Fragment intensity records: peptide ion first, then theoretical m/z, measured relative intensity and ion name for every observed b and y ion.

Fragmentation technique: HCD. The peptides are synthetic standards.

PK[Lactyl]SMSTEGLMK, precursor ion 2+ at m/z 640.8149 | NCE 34
147.113	50	y(1)
278.153	40	y(2)
298.176	49	b(2)
383.194	3	y(7)++
385.208	26	b(3)
391.237	8	y(3)
417.189	2	b(7)++
445.700	3	b(8)++
448.259	28	y(4)
516.249	9	b(4)
577.301	9	y(5)
592.289	4	y(10)++
603.281	4	b(5)
678.349	7	y(6)
704.328	4	b(6)
765.381	20	y(7)
833.371	3	b(7)
890.392	15	b(8)
896.422	19	y(8)
983.454	100	y(9)
1003.477	5	b(9)
1183.570	36	y(10)

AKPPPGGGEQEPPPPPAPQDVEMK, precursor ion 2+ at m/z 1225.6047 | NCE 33
147.113	18	y(1)
278.153	23	y(2)
621.291	27	y(5)
846.403	70	y(7)
1014.492	33	y(9)
1048.506	65	b(11)
1077.512	48	y(21)++
1111.545	76	y(10)
1126.039	82	y(22)++
1208.598	100	y(11)
1305.651	40	y(12)
1402.703	77	y(13)

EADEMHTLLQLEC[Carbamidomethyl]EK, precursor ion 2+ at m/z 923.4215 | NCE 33
147.113	42	y(1)
201.087	7	b(2)
276.155	26	y(2)
316.114	24	b(3)
436.186	100	y(3)
445.157	27	b(4)
565.229	51	y(4)
576.197	10	b(5)
635.827	10	y(10)++
678.313	52	y(5)
713.256	35	b(6)
806.371	27	y(6)
814.304	43	b(7)
823.382	4	y(13)++
919.455	50	y(7)
927.388	30	b(8)
1032.539	35	y(8)
1040.472	30	b(9)
1133.587	58	y(9)
1168.530	28	b(10)
1270.646	41	y(10)
1281.614	10	b(11)
1410.657	12	b(12)

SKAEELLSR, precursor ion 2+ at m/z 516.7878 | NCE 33
175.119	7	y(1)
216.134	20	b(2)
262.151	4	y(2)
287.171	6	b(3)
373.706	1	y(6)++
375.235	6	y(3)
416.214	2	b(4)
473.272	10	y(8)++
488.319	10	y(4)
545.257	1	b(5)
617.362	17	y(5)
658.341	1	b(6)
746.404	30	y(6)
771.425	1	b(7)
817.441	100	y(7)
945.536	1	y(8)

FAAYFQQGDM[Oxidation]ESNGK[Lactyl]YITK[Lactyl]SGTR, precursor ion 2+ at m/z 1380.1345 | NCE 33
175.119	30	y(1)
219.113	40	b(2)
290.150	72	b(3)
333.188	40	y(3)
420.220	77	y(4)
620.336	36	y(5)
721.384	100	y(6)
834.468	26	y(7)
997.531	42	y(8)
1254.669	25	y(10)
1455.744	20	y(12)
1584.786	16	y(13)

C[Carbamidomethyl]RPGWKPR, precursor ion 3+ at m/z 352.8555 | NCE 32
136.589	2	y(2)++
159.073	2	b(2)++
175.119	30	y(1)
200.637	2	y(3)++
207.600	1	b(3)++
236.110	4	b(4)++
272.172	100	y(2)
293.677	4	y(4)++
317.139	21	b(2)
322.187	1	y(5)++
329.150	2	b(5)++
370.714	12	y(6)++
400.267	25	y(3)
414.192	1	b(3)
441.724	1	b(7)++
448.764	3	y(7)++
471.213	22	b(4)
586.346	3	y(4)
643.367	7	y(5)
657.293	32	b(5)
740.420	1	y(6)
785.388	2	b(6)

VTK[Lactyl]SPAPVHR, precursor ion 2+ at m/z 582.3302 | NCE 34
175.119	32	y(1)
201.123	8	b(2)
312.178	4	y(2)
338.698	3	y(6)++
401.239	3	b(3)
482.272	3	y(8)++
488.271	3	b(4)
508.299	17	y(4)
532.796	4	y(9)++
579.336	9	y(5)
676.389	100	y(6)
763.421	71	y(7)
963.537	21	y(8)
1064.585	3	y(9)

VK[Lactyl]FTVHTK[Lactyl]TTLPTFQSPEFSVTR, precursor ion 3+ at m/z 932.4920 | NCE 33
175.119	22	y(1)
300.192	35	b(2)
375.235	4	y(3)
418.219	11	y(7)++
461.735	3	y(8)++
462.267	9	y(4)
543.303	18	b(8)++
548.308	3	b(4)
593.827	9	b(9)++
609.336	18	y(5)
644.351	7	b(10)++
647.376	4	b(5)
698.349	20	y(12)++
738.378	11	y(6)
784.435	11	b(6)
805.415	4	y(14)++
835.431	88	y(7)
885.483	13	b(7)
922.463	87	y(8)
1050.521	41	y(9)
1085.599	16	b(8)
1186.647	13	b(9)
1197.590	29	y(10)
1287.694	14	b(10)
1298.638	19	y(11)
1395.690	100	y(12)
1400.778	23	b(11)
1508.774	5	y(13)

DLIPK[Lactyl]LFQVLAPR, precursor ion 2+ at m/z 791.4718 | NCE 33
175.119	22	y(1)
229.118	55	b(2)
272.172	13	y(2)
342.202	5	b(3)
343.209	19	y(3)
456.293	10	y(4)
555.361	12	y(5)
620.874	47	y(10)++
683.420	14	y(6)
830.488	38	y(7)
943.572	34	y(8)
1143.688	11	y(9)
1240.741	100	y(10)

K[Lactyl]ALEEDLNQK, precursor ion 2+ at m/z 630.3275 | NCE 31
147.113	17	y(1)
272.160	100	b(2)
275.171	11	y(2)
385.245	61	b(3)
389.214	31	y(3)
436.224	1	b(7)++
438.209	1	y(7)++
494.751	1	y(8)++
502.298	25	y(4)
514.287	8	b(4)
557.275	2	b(9)++
617.325	17	y(5)
643.330	5	b(5)
746.368	36	y(6)
758.357	10	b(6)
871.441	2	b(7)
875.411	48	y(7)
985.484	2	b(8)
988.495	93	y(8)
1059.532	35	y(9)
1113.542	1	b(9)

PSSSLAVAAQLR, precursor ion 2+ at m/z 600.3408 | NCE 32
175.119	60	y(1)
185.092	50	b(2)
288.203	14	y(2)
359.156	31	b(4)
416.262	9	y(3)
472.240	13	b(5)
487.299	39	y(4)
543.277	26	b(6)
558.336	64	y(5)
642.346	5	b(7)
657.404	53	y(6)
713.383	3	b(8)
728.441	100	y(7)
841.525	24	y(8)
928.557	29	y(9)
1015.589	54	y(10)
1102.621	41	y(11)

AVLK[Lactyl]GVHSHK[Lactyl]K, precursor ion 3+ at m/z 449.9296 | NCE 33
147.113	15	y(1)
171.113	41	b(2)
347.229	40	y(2)
354.693	21	y(5)++
432.738	38	y(7)++
484.288	24	y(3)
532.796	100	y(8)++
571.320	38	y(4)
589.338	84	y(9)++
638.872	4	y(10)++
708.379	36	y(5)
807.447	8	y(6)
864.469	74	y(7)
1064.585	12	y(8)

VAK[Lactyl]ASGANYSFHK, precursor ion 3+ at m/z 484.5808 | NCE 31
147.113	81	y(1)
171.113	79	b(2)
259.640	4	y(4)++
284.172	86	y(2)
293.663	3	b(6)++
329.182	14	b(7)++
341.171	21	y(5)++
371.229	77	b(3)
386.203	14	b(8)++
398.193	29	y(6)++
431.240	40	y(3)
433.711	21	y(7)++
442.266	44	b(4)
462.222	26	y(8)++
467.735	5	b(9)++
505.738	39	y(9)++
518.272	100	y(4)
529.298	1	b(5)
541.257	68	y(10)++
586.320	30	b(6)
641.315	20	y(11)++
657.357	17	b(7)
676.833	14	y(12)++
681.336	78	y(5)
771.400	13	b(8)
795.378	48	y(6)
866.416	14	y(7)
923.437	35	y(8)
1010.469	77	y(9)
1081.506	64	y(10)
1281.622	1	y(11)